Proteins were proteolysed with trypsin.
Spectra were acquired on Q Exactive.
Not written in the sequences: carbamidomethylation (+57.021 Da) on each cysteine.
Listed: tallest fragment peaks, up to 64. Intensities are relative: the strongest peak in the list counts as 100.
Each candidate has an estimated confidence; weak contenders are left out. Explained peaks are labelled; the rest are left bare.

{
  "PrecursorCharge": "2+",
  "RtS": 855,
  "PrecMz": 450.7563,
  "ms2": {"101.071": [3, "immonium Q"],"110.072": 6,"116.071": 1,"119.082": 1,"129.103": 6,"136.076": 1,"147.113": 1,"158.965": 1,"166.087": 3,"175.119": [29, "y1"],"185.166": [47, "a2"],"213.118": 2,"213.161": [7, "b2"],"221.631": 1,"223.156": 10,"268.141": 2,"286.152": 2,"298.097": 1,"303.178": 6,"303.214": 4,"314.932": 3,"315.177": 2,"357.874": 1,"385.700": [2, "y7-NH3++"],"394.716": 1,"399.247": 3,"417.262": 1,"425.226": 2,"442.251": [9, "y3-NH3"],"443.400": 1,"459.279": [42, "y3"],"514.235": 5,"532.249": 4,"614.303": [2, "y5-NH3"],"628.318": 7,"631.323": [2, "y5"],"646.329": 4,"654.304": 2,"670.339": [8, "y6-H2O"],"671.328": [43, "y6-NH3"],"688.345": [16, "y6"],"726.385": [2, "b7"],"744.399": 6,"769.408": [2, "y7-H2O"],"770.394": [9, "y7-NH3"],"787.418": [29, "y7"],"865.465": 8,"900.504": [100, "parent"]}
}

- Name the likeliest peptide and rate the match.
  {"LVGGDQRR": "high"}